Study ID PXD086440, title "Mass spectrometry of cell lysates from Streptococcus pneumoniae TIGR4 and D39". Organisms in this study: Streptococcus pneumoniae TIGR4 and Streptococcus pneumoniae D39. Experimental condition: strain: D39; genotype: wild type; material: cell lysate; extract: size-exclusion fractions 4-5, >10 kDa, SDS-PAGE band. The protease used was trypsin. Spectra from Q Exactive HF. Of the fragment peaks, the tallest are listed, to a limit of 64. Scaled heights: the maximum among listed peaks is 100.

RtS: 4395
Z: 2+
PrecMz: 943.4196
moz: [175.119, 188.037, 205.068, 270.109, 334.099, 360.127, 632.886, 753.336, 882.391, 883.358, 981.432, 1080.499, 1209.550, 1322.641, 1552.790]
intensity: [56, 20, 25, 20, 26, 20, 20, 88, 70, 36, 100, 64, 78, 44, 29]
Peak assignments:
175.12	y1 +R
753.34	y6
882.39	y7 +E
981.43	y8 +V
1080.50	y9 +V
1209.55	y10 +E
1322.64	y11 +L
205.07	b2 +GM(+15.99)
270.11	b3-CH4SO
Call: GM(+15.99)ETELEVVEGMQFDR - 99%
Modified residues: oxidation on M2
Elemental formula: C78H124N20O30S2
Calculated monoisotopic mass: 1884.8234 Da
Intensity explained: 78%
Backbone bonds with an ion: 8 of 15
From protein: Chaperonin GroEL (groEL, Q04IQ3)
Organism: Streptococcus pneumoniae
Measured neutral mass: 1884.825 Da
Residues the ladder does not order: G1-M2, E3-E5, G11-D15